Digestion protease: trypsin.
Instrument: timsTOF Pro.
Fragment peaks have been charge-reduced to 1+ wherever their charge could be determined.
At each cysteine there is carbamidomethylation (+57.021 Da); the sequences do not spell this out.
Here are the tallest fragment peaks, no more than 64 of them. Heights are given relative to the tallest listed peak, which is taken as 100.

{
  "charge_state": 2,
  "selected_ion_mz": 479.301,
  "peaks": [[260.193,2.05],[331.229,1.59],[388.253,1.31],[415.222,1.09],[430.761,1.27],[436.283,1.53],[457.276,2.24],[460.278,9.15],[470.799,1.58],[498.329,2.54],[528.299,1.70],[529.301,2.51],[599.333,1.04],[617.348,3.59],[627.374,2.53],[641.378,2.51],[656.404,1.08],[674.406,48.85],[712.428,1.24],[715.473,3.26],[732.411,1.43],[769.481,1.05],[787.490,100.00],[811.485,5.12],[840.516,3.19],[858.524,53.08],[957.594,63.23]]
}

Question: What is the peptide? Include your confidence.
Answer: VAIK(+86.04)EALK
Certainty: fairly high, 90%
Runners-up: -

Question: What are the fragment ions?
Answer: 787.490 (y6); 957.594 (p); 858.524 (y7); 674.406 (y5); 460.278 (y4); 811.485 (b7); 840.516 (y7-18); 498.329 (b4); 627.374 (b5); 260.193 (y2); 528.299 (int AIK(+86.04)E); 331.229 (y3); 656.404 (y5-18); 769.481 (y6-18)

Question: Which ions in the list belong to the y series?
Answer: y2, y3, y4, y5, y6 and y7.

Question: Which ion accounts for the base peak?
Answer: m/z 787.490 is y6: the last 6 residues (IKEALK), charge 1+.

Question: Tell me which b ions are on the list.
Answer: b4, b5 and b7.

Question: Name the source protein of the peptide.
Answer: N-fatty-acyl-amino acid synthase/hydrolase PM20D1 (Pm20d1, Q8C165), residues 49 to 56.